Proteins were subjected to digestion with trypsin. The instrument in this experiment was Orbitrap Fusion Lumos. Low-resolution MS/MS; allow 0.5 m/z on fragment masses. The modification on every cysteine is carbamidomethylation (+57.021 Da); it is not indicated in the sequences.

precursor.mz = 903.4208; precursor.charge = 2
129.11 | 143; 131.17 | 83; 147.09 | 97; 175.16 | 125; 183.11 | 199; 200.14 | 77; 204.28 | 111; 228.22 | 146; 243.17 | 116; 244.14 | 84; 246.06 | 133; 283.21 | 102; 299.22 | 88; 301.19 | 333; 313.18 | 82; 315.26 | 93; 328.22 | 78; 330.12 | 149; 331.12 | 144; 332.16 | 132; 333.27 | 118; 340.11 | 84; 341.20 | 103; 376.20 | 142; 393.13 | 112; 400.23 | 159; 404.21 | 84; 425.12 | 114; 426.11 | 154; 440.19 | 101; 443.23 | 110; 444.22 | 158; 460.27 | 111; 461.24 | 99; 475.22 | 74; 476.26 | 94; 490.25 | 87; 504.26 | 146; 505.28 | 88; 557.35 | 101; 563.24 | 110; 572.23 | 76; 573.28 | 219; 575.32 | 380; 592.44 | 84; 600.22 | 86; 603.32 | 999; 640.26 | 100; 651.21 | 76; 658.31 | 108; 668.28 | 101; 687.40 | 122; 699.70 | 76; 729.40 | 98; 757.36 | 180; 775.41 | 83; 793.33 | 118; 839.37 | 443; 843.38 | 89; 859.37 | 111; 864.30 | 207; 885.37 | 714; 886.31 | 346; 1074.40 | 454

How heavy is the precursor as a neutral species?
The neutral mass is 1804.827 Da, from (m/z − 1.00728) × 2.

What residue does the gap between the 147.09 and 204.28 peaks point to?
The residue matching the gap of 57.19 is glycine (G), residue mass 57.02.

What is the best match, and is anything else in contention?
TSGM[Oxidation]GPANPIASNSTAEGK - confident

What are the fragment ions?
129.11  y1-H2O
147.09  y1
204.28  y2
246.06  b3
393.13  b4
404.21  y4
592.44  y6
600.22  b7-H2O
793.33  y8
864.30  y9
1074.40  y11

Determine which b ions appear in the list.
b3 and b4.

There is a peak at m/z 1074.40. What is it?
The ion at m/z 1074.40 is y11, corresponding to the last 11 residues (PIASNSTAEGK), charge 1+.